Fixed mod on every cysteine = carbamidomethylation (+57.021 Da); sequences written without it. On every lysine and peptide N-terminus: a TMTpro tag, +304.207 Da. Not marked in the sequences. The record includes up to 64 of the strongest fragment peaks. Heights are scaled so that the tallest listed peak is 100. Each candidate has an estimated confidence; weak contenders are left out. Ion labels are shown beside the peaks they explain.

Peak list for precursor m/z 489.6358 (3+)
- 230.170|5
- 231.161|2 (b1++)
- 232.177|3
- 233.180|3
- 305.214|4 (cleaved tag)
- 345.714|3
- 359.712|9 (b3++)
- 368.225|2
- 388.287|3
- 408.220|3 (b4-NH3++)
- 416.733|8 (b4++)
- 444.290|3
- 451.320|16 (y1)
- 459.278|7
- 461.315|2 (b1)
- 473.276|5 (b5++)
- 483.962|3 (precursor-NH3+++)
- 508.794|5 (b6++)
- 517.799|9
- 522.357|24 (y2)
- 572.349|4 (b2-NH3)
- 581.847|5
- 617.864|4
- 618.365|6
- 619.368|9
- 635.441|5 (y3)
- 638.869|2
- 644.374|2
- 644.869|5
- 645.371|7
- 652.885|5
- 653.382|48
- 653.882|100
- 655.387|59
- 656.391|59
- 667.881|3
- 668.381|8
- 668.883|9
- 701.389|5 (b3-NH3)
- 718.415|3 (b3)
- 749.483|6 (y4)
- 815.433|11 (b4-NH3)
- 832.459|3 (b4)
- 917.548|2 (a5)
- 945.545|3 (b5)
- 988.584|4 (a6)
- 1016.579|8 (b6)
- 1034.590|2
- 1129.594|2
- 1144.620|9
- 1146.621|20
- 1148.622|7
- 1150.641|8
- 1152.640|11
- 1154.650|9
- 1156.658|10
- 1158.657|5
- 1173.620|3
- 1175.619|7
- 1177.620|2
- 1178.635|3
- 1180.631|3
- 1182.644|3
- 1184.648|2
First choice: RQENIAK (secure, 98%)
Elemental formula: C51[13C]14H113N15[15N]4O18
Calculated mass: 1465.8862 Da
Precursor mass error: -0.4 ppm
Backbone bonds with an ion: 5 of 6
Taxon: Mus musculus
Residues whose order the peaks leave open: Q2-E3

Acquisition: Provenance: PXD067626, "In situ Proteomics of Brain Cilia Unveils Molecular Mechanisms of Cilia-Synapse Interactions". Taxon: Mus musculus. The sample: extract: streptavidin-enriched biotinylated proteins; fraction: fraction 11. The digestion used trypsin. Peptides were fragmented with HCD.